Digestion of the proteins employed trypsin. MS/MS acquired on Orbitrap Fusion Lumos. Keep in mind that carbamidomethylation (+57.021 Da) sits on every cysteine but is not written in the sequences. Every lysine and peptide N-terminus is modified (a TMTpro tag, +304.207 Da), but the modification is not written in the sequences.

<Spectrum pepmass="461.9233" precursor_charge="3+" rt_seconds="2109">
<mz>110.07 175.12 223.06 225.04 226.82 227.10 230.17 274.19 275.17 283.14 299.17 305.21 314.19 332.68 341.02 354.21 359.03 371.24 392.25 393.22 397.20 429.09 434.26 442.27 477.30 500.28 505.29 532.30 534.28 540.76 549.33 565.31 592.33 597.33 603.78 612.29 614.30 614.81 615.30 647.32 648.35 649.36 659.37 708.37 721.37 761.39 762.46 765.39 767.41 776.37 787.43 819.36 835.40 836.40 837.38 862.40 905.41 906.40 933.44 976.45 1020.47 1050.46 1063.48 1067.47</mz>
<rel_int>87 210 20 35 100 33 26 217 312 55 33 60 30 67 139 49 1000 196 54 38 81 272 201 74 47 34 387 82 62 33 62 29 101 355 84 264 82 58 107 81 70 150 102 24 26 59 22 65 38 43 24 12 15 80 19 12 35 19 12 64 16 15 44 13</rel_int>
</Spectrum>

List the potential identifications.
EAPGQPEPVR (firm, 99%)

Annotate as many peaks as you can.
b2+	505.29
y5+	597.33
y2+	274.19
y1+	175.12
b1+	434.26
y3+	371.24
b4+	659.37
y7-NH3+	765.39
tag ion	305.21
internal PGQ	283.14
y3-NH3+	354.21
a2+	477.30
y4+	500.28
y5++	299.17
y6-NH3+	708.37
b5+	787.43